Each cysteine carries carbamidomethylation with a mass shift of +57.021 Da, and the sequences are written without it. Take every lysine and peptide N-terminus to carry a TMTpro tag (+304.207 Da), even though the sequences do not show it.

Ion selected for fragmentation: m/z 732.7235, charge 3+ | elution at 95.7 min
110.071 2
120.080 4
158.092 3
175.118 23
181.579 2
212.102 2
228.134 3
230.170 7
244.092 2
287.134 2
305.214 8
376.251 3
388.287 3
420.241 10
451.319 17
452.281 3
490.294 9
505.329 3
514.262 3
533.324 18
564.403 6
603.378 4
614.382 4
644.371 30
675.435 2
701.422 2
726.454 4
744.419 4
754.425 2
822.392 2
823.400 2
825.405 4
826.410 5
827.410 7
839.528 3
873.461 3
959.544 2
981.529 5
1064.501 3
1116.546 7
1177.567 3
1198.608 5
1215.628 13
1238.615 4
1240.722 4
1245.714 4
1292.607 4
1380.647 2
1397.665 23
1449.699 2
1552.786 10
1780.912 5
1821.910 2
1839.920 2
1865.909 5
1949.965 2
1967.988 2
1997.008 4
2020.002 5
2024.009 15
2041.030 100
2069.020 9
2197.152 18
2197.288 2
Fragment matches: 175.118: y1+ +R; 644.371: y5+; 1215.628: y10+; 376.251: b1+ +A; 490.294: b2+ +N; 603.378: b3+ +L; 981.529: b6+ +QID[Cation:Na]; 1552.786: b11+; 158.092: y1-NH3+; 287.134: y2-NH3+; 514.262: y4-NH3+; 1198.608: y10-NH3+; 305.214: tag ion
Peptide candidates:
* ANLQIDQINTDLNLER and a sodium ion in place of a proton (+21.982 Da), position not fixed by the fragments (40%)
Precursor neutral mass: 2195.149 Da

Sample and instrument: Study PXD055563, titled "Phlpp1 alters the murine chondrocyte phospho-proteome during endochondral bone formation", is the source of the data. The sample originates from Mus musculus. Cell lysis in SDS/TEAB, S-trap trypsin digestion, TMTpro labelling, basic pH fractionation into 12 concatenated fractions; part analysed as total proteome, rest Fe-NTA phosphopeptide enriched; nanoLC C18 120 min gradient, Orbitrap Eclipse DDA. Sample details: material: chondrocytes; extract: total protein (unenriched); fraction: 11. The digest was prepared with trypsin.